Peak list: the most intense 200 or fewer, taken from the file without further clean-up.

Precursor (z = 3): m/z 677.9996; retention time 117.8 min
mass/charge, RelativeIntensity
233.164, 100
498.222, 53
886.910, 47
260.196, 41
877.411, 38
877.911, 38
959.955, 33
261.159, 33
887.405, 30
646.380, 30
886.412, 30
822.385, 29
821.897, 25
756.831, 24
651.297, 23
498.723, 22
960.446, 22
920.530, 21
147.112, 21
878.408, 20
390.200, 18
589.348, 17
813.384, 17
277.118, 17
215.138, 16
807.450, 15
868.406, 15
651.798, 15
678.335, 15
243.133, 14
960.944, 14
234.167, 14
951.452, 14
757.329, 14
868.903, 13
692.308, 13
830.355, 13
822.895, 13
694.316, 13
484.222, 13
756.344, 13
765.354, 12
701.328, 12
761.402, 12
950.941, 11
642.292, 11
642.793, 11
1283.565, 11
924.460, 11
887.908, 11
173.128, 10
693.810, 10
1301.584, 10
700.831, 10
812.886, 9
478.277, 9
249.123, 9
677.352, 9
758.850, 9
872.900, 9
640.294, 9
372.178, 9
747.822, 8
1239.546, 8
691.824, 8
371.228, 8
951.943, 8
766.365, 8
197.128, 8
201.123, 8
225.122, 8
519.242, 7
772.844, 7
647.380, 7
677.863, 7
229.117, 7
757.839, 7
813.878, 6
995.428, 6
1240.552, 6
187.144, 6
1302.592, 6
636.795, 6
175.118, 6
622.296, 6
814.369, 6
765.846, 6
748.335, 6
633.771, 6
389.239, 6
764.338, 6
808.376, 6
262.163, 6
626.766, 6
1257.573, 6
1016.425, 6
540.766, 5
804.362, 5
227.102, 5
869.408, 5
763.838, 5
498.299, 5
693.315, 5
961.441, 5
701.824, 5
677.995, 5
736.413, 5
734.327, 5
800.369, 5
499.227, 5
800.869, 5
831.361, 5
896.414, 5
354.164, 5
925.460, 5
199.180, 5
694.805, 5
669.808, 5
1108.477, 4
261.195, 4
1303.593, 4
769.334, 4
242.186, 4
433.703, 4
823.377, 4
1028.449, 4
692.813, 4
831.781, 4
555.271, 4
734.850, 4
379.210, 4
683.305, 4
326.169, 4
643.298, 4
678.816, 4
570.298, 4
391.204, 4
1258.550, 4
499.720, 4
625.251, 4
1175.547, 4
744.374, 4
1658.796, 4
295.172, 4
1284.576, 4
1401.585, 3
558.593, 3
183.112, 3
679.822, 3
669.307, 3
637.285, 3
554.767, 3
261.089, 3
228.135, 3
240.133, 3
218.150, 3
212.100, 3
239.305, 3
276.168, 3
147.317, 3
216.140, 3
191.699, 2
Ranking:
1) LFEIEVPEIYDGTVELK and a calcium ion in place of two protons (+37.947 Da), position not fixed by the fragments, 0.90
Protein: Transcription termination/antitermination protein NusA (nusA, A0ABM5LWM3) | Protein positions: 207-223 | Species: Bacillus atrophaeus | Precursor neutral mass: 2030.977 Da
Ions assigned: 147.112 y1 | 260.196 y2 | 389.239 y3 | 589.348 y5 | 646.380 y6 | 761.402 y7 | 924.460 y8 | 1301.584 y11 | 651.297 y11++ | 700.831 y12++ | 765.354 y13++ | 821.897 y14++ | 886.412 y15++ | 959.955 y16++ | 261.159 b2 | 390.200 b3 | 995.428 b8 | 242.186 y2-H2O | 371.228 y3-H2O | 744.374 y7-NH3 | 1283.565 y11-H2O | 642.292 y11-H2O++ | 691.824 y12-H2O++ | 692.308 y12-NH3++ | 756.344 y13-H2O++ | 756.831 y13-NH3++ | 812.886 y14-H2O++ | 813.384 y14-NH3++ | 877.411 y15-H2O++ | 950.941 y16-H2O++ | 233.164 a2 | 677.995 p+++ | 173.128 TV-CO internal | 183.112 TV-H2O internal | 197.128 VP internal | 201.123 TV internal | 215.138 EI-CO internal | 225.122 EI-H2O internal | 229.117 EV internal | 243.133 EI internal | 249.123 FE-CO internal | 277.118 FE internal | 326.169 EVP internal | 519.242 FEIE internal | 216.140 EI-CO internal isotope | 234.167 a2 isotope | 262.163 b2 isotope | 391.204 b3 isotope | 642.793 y11-H2O++ isotope | 643.298 y11-H2O++ 2nd isotope | 647.380 y6 isotope | 651.798 y11++ isotope | 692.813 y12-NH3++ isotope | 693.315 y12-NH3++ 2nd isotope | 701.328 y12++ isotope | 701.824 y12++ 2nd isotope | 757.329 y13-NH3++ isotope | 877.911 y15-H2O++ isotope | 878.408 y15-H2O++ 2nd isotope | 886.910 y15++ isotope | 887.405 y15++ 2nd isotope | 887.908 y15++ 3rd isotope | 925.460 y8 isotope | 1284.576 y11-H2O isotope | 1302.592 y11 isotope | 1303.593 y11 2nd isotope

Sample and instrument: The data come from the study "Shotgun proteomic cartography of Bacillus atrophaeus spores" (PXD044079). The sample was sourced from Bacillus atrophaeus ATCC 9372. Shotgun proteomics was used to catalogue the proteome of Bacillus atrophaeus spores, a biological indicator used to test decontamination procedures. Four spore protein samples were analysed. Experimental condition: strain: ATCC 9372; material: spores; extract: SDS-PAGE single band, trypsin digest. Proteins were digested with trypsin. Mass spectrometer: Q Exactive HF.